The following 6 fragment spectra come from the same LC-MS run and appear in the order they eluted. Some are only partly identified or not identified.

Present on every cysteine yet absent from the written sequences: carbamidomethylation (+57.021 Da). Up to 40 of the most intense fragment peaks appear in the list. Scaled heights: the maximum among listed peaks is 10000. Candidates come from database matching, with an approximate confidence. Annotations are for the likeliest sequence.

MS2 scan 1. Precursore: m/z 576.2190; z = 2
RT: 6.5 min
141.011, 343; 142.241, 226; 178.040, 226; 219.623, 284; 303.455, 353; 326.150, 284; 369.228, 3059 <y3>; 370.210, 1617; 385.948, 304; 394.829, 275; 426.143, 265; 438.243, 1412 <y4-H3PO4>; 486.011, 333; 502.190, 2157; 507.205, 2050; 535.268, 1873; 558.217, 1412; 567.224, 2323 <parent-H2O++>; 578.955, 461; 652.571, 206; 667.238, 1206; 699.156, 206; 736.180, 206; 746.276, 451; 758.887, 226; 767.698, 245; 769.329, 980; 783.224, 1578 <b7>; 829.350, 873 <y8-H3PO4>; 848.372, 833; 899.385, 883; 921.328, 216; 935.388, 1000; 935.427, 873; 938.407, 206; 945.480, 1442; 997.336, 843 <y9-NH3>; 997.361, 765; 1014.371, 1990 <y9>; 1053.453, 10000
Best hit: HSCSGSS(ph)PPR
Estimated confidence: moderate, 80%
Runners-up: HSCS(ph)GSSPPR [very weak, 5%]; something unlisted [very weak, 15%]
The doubt is over which residue is modified.

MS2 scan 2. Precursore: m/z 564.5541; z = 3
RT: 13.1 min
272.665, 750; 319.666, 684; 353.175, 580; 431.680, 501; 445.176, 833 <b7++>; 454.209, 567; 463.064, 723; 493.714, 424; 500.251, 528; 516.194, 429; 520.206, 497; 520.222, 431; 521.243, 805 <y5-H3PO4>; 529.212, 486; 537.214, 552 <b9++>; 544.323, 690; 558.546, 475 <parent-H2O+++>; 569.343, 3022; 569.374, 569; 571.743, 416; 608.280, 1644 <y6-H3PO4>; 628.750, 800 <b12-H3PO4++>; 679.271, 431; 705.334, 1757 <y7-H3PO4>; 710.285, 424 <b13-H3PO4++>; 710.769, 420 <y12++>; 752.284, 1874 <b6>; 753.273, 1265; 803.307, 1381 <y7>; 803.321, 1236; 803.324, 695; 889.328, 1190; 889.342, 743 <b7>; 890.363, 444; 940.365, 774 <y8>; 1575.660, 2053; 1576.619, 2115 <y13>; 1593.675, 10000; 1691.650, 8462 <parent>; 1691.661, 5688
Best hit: DRDYSDHPSGGS(ph)YR
Estimated confidence: strong, 95%
Chemical formula: C66H95N22O29P | Matched intensity: 40% | Residues the ladder does not order: D3-D6, P8-S9, G10-R14

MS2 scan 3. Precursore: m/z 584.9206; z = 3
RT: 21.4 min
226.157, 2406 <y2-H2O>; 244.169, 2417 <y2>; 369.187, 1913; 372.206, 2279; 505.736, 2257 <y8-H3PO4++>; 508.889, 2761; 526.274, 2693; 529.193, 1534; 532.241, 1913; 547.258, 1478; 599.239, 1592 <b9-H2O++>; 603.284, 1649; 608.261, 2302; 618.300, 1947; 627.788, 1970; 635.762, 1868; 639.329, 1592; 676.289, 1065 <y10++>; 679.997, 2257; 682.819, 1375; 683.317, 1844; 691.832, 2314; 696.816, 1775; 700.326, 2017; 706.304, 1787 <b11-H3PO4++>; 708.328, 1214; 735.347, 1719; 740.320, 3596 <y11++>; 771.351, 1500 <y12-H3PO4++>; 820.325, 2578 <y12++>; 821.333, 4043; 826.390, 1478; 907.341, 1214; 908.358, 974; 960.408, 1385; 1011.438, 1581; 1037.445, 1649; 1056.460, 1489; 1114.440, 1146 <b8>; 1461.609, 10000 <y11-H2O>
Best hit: LCQSRPY(ph)ETIT(ph)PK
Estimated confidence: weak, 60%
Runners-up: LCQSRPY(ph)ET(ph)ITPK [very weak, 35%]
The doubt is over which residue is modified.

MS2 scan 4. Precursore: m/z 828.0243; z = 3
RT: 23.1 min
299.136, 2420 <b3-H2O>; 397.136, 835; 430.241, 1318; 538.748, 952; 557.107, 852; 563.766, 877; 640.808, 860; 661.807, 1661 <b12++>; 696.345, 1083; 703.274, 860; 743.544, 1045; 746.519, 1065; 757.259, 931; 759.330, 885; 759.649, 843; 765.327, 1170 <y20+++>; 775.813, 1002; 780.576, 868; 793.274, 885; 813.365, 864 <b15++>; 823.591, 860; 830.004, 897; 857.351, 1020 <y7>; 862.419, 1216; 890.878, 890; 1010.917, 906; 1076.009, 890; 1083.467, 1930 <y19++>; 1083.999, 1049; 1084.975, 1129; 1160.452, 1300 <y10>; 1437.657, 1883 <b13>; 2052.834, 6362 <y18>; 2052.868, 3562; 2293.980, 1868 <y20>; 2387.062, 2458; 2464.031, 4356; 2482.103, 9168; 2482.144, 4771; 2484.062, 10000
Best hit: STQIENQHQGAQDTSDLMS(ph)PSK
Estimated confidence: moderate, 80%
Runners-up: STQIENQHQGAQDTSDLMSPS(ph)K [very weak, 5%]
The doubt is over which residue is modified.

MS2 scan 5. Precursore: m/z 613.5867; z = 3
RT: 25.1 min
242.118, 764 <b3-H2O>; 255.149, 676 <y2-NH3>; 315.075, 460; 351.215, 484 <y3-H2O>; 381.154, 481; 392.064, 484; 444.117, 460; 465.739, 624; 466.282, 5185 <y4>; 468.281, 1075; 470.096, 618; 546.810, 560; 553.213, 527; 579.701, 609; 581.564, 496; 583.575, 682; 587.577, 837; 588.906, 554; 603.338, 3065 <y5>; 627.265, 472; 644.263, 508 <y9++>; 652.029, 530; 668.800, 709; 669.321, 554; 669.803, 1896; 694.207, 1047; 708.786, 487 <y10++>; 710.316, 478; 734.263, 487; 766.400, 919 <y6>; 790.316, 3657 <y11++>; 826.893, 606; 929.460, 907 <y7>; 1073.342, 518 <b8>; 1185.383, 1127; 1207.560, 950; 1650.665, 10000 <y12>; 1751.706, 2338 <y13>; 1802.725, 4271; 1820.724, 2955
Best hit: STAYEDY(ph)YYHPPPR
Estimated confidence: moderate, 80%
Runners-up: STAY(ph)EDYYYHPPPR [very weak, 15%]
The doubt is over which residue is modified.

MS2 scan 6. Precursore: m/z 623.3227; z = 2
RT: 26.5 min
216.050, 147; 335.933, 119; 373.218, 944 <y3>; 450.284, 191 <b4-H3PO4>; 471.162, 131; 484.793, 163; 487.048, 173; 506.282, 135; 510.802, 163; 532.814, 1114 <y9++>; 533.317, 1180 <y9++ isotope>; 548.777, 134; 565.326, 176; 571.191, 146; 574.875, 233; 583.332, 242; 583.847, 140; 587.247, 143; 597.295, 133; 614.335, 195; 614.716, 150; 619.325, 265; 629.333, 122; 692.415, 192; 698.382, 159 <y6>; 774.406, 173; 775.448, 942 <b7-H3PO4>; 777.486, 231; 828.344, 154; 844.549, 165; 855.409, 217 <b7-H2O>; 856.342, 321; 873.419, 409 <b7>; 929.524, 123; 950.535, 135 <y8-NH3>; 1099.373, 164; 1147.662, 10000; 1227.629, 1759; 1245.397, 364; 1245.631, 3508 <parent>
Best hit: T(ph)PLRPLDPTR
Estimated confidence: strong, 90%
Chemical formula: C51H89N16O18P | Matched intensity: 34% | Residues the ladder does not order: P2-R4, P5-D7, P8-R10

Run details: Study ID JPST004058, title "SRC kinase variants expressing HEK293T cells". The biological material was derived from Homo sapiens. Sample conditions: strain: HEK293T; material: cell lysate; extract: TiO2 phosphopeptide enrichment. Enzyme used for proteolysis: trypsin.